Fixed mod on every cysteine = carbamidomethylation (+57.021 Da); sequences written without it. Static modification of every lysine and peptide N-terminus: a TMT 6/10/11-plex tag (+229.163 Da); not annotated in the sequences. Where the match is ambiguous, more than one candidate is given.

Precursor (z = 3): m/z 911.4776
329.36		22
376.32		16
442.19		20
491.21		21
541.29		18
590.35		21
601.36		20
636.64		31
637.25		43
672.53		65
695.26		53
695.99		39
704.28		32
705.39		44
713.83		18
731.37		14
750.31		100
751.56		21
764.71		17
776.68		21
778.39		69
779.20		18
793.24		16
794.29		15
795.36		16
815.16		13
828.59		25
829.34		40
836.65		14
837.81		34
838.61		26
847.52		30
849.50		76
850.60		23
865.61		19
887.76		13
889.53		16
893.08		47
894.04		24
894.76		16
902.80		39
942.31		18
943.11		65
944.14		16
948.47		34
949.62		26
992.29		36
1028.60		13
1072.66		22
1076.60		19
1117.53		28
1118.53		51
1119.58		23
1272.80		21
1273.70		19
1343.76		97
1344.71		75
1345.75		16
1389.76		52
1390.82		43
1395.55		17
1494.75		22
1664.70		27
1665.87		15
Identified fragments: 376.32 (y1), 491.21 (y2), 590.35 (y3), 750.31 (y4), 849.50 (y5), 948.47 (y6), 1389.76 (y10), 731.37 (y11(2+)), 847.52 (b6), 1072.66 (b9), 601.36 (b10(2+)), 1272.80 (b11), 637.25 (b11(2+)), 1343.76 (b12), 672.53 (b12(2+)), 836.65 (b15(2+)), 893.08 (b16(2+)), 942.31 (b17(2+)), 992.29 (b18(2+)), 850.60 (y5 isotope), 949.62 (y6 isotope), 1273.70 (b11 isotope), 1344.71 (b12 isotope), 1390.82 (y10 isotope)
Top candidate: QASPYAGPAEAAPCAIVVCVDK (0.99)
Elemental formula: C114[13C]8H196N28[15N]2O36S2 | Monoisotopic mass: 2731.4079 Da | Error: +1.1 ppm | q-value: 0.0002 | Protein: Nitroreductase family protein (PAPYR_307, A0ABQ8UWU6) | Residues: 58-79 | Organism: Paratrimastix pyriformis

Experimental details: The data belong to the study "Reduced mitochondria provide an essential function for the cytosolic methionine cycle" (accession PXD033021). Species sampled: Paratrimastix pyriformis. Experimental condition: material: cells; tmt channels: differential centrifugation subcellular fractions (LOPIT). For digestion, trypsin was used. MS/MS on Orbitrap Fusion, fragmentation by CID. Low-resolution MS/MS; allow 0.5 m/z on fragment masses.